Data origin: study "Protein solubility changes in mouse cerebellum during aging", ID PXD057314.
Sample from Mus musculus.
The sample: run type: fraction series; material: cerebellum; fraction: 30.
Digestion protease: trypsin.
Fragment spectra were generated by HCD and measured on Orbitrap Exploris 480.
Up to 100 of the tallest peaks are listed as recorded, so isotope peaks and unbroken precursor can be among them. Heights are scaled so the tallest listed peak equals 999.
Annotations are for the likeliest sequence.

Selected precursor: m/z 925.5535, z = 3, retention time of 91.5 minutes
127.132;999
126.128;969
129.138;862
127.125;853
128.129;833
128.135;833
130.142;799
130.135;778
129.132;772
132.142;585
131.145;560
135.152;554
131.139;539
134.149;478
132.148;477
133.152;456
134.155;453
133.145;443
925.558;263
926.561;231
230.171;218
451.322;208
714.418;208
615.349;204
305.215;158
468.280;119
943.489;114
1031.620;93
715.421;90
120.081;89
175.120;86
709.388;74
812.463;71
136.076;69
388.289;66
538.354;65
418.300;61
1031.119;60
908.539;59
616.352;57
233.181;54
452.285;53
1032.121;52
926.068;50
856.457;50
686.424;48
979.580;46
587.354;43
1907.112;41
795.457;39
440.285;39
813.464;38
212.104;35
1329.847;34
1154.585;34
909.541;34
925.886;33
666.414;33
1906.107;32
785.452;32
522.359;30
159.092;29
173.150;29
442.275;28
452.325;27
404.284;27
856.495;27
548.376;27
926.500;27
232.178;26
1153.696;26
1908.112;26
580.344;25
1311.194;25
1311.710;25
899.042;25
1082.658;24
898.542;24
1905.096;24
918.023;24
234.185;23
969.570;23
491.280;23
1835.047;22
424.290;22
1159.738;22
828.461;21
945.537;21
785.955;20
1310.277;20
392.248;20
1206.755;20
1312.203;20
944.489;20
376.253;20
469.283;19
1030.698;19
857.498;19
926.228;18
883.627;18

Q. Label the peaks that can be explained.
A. y1 +K(+304.21) = 451.322, y2 +S = 538.354, y3 +Q = 666.414, y4 +E = 795.457, y5 +L = 908.539, y6 +A = 979.580, y13++ = 1031.119, b1 +(+304.21)-Y = 468.280, b2 +F = 615.349, b3 +V = 714.418, b8++ = 785.452, b10++ +LL = 898.542, a1 = 440.285, a2 = 587.354, a3 = 686.424, prec+++ = 925.558, int. PPNK(+304.21)D = 856.495, int. PPNK(+304.21)DL = 969.570, imm(F) = 120.081, imm(Y) = 136.076, intact tag = 305.215, tag reporter = 126.128, tag reporter = 127.125, tag reporter = 127.132, tag reporter = 128.129, tag reporter = 128.135, tag reporter = 129.132, tag reporter = 129.138, tag reporter = 130.135, tag reporter = 130.142, tag reporter = 131.139, tag reporter = 131.145, tag reporter = 132.142, tag reporter = 132.148, tag reporter = 133.145, tag reporter = 133.152, tag reporter = 134.149, tag reporter = 134.155, tag reporter = 135.152, y1 iso1 = 452.325, b1 iso1 = 469.283, b2 iso1 = 616.352, b3 iso1 = 715.421, b8++ iso1 = 785.955, int. PPNK(+304.21)D iso1 = 857.498, b10++ iso1 = 899.042, y5 iso1 = 909.541, prec+++ iso1 = 925.886, prec+++ iso2 = 926.228, y13++ iso1 = 1031.620, y13++ iso2 = 1032.121

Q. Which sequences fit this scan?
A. (+304.21)-YFVPPNK(+304.21)DLLALEQSK(+304.21), probability 99%

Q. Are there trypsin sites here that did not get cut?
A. Yes, 1: after K7.

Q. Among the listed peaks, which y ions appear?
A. y1, y2, y3, y4, y5, y6 and y13.

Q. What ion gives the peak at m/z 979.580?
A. m/z 979.580 represents y6, namely the last 6 residues (ALEQSK), charge 1+.